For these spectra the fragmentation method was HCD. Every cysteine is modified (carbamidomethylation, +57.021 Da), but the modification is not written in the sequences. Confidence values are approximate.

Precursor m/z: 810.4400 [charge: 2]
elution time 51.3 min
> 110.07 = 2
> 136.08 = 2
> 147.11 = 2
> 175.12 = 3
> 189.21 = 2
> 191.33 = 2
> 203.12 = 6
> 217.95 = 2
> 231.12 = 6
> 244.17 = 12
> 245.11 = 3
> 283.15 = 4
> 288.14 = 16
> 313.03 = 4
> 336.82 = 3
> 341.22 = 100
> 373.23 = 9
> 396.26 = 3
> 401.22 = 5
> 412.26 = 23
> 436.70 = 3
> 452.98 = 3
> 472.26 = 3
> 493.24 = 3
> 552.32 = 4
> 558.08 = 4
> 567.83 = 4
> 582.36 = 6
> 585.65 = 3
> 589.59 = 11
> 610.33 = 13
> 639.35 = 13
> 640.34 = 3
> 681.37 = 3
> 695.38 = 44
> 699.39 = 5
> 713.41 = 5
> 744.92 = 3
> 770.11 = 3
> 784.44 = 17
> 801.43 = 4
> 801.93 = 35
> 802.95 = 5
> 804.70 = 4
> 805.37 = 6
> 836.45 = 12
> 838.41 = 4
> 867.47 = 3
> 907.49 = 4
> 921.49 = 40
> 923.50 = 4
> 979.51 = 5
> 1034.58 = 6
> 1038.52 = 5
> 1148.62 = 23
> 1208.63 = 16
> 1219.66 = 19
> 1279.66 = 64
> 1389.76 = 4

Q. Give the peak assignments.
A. 110.07 [immonium H]; 147.11 [y1]; 203.12 [a2]; 231.12 [b2]; 244.17 [y2]; 288.14 [b3]; 341.22 [y3]; 373.23 [a4]; 401.22 [b4]; 412.26 [y4]; 472.26 [b5]; 582.36 [y6]; 610.33 [y12^2]; 640.34 [b13^2]; 681.37 [b7-18]; 695.38 [y14^2]; 699.39 [b7]; 713.41 [y7]; 744.92 [y15^2]; 784.44 [y8]; 801.43 [precursor-18^2]; 801.93 [precursor-17^2]; 836.45 [b8]; 907.49 [b9]; 921.49 [y9]; 1034.58 [y10]; 1038.52 [b10]; 1148.62 [y11]; 1208.63 [b12]; 1219.66 [y12]; 1279.66 [b13]; 1389.76 [y14]

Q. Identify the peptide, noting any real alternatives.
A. MVGLANLHAMGIAPPK [99%]

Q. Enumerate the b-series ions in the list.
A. b2, b3, b4, b5, b7, b8, b9, b10, b12 and b13.

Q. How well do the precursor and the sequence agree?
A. The expected m/z is 810.4416, making the error -2.0 ppm.

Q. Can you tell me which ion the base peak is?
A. m/z 341.22 is labelled y3, which refers to the last 3 residues (PPK), charge 1+.

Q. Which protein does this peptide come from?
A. U4/U6 small nuclear ribonucleoprotein Prp3 (PRPF3, O43395), residues 229 to 244.